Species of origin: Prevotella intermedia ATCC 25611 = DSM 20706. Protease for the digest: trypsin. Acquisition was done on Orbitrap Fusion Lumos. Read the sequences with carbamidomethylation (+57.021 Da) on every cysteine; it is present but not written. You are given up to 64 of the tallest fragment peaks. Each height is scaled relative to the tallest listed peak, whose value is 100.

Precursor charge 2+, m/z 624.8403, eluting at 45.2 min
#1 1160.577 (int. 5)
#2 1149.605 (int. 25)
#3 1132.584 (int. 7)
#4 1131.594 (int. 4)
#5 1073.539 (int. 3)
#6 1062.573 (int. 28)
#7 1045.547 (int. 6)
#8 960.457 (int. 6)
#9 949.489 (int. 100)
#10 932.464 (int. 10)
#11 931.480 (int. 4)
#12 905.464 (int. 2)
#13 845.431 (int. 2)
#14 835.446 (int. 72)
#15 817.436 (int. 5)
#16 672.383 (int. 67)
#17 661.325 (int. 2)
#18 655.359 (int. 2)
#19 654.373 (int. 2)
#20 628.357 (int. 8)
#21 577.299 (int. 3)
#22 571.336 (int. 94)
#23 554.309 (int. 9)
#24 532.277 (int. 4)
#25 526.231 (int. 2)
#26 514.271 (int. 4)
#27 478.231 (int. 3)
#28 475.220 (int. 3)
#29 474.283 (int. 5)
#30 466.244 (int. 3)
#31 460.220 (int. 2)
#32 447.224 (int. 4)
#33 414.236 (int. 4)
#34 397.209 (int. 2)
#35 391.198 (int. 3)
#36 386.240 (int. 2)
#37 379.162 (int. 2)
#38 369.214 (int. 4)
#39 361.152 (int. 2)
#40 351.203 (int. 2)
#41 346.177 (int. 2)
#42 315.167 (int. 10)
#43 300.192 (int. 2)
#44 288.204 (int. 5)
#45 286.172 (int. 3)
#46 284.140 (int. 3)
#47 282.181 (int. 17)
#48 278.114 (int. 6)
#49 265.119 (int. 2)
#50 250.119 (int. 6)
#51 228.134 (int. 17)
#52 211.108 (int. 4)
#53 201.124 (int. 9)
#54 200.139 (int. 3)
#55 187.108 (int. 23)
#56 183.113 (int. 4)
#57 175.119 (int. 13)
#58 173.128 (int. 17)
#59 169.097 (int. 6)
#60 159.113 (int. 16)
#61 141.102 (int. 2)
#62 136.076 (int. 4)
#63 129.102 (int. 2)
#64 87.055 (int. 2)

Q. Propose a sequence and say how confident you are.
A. {"VSLNYTPWLR": "99%"}

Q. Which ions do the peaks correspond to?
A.
949.489 → y7+
571.336 → y4+
835.446 → y6+
672.383 → y5+
1062.573 → y8+
1149.605 → y9+
187.108 → b2+
282.181 → b3-H2O+
173.128 → internal SL-CO
228.134 → internal LN
159.113 → a2+
175.119 → y1+
315.167 → internal SLN
932.464 → y7-NH3+
554.309 → y4-NH3+
201.124 → internal SL
1132.584 → y9-NH3+
169.097 → b2-H2O+
278.114 → internal NY
1045.547 → y8-NH3+
250.119 → internal NY-CO
817.436 → y6-H2O+
474.283 → y3+
288.204 → y2+
136.076 → immonium Y
414.236 → b4+
183.113 → internal SL-H2O
1131.594 → y9-H2O+
931.480 → y7-H2O+
478.231 → internal SLNY
577.299 → b5+
200.139 → internal LN-CO
284.140 → internal PW
391.198 → internal LNY
466.244 → y7-H2O++
361.152 → internal NYT-H2O
379.162 → internal NYT
655.359 → y5-NH3+
397.209 → b4-NH3+
654.373 → y5-H2O+
265.119 → internal YT
87.055 → immonium N
661.325 → b6-NH3+
300.192 → b3+
386.240 → a4+

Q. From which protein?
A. Type IX secretion system protein PorV domain-containing protein (CTM53_03935, A0A2G9IGI5), residues 80 to 89; number of other genes with the same peptide: 9.

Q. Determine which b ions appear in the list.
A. b2, b3, b4 and b5.